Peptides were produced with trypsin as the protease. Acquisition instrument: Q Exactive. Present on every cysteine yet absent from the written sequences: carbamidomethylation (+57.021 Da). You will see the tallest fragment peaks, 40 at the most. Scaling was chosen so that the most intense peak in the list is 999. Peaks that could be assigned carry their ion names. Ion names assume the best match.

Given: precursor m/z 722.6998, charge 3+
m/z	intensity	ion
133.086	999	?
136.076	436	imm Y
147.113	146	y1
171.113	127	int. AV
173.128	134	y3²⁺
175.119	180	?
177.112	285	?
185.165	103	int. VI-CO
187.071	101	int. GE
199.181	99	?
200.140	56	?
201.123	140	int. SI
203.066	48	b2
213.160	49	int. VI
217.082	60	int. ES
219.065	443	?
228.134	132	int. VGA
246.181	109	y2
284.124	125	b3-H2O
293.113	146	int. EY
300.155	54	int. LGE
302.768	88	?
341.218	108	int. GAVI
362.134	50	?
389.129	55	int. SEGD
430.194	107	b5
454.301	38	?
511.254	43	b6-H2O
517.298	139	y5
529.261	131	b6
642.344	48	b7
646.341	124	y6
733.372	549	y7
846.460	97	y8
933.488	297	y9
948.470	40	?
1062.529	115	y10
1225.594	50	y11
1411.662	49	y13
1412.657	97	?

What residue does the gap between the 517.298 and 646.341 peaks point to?
The gap comes to 129.043. The residue that fits is glutamate (E), residue mass 129.043.

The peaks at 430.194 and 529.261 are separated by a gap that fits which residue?
It works out to 99.067, which fits valine (V) (residue mass 99.068).

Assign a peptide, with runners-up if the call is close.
{"DSVGAVILGEYESISEGDVVK": "99%"}

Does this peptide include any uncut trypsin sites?
No.

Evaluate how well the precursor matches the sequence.
+1.7 ppm, based on a calculated m/z of 722.6986.

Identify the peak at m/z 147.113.
m/z 147.113: y1, the last residue (K), charge 1+.